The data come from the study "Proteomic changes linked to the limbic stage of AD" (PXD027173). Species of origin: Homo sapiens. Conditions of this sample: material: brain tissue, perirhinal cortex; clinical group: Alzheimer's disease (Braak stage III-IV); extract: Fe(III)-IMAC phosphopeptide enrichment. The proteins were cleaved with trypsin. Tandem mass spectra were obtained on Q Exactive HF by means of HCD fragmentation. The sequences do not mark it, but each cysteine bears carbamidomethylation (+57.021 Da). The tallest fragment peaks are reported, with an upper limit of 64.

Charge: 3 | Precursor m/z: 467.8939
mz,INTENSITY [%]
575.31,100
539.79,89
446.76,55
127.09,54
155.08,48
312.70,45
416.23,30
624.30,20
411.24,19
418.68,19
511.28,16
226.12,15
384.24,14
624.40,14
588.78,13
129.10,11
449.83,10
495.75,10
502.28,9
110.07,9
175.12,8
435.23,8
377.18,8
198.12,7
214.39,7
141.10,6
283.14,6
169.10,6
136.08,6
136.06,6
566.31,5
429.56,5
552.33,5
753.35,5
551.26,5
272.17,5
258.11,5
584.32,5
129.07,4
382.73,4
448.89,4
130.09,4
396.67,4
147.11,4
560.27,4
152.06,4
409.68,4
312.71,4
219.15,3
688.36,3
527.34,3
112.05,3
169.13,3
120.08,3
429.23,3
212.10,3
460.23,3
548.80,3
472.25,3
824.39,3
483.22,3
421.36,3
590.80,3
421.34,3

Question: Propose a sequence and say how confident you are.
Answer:
#1 GPAGEAGAS(ph)PPVRR | 0.99

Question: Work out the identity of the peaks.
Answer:
* 127.09 = a2
* 129.07 = int(AG)
* 141.10 = int(PA-CO)
* 155.08 = b2
* 169.10 = int(PA)
* 175.12 = y1
* 198.12 = a3
* 226.12 = b3
* 258.11 = int(AGE)
* 283.14 = b4
* 312.70 = y5(2+)
* 382.73 = y7-H3PO4(2+)
* 411.24 = y8-H3PO4(2+)
* 435.23 = parent-H3PO4(3+)
* 446.76 = y9-H3PO4(2+)
* 448.89 = y13(3+)
* 460.23 = y8(2+)
* 483.22 = b6
* 495.75 = y9(2+)
* 511.28 = y10-H3PO4(2+)
* 527.34 = y4
* 539.79 = y11-H3PO4(2+)
* 551.26 = y10-H2O(2+)
* 560.27 = y10(2+)
* 575.31 = y12-H3PO4(2+)
* 588.78 = y11(2+)
* 624.30 = y12(2+)
* 624.40 = y5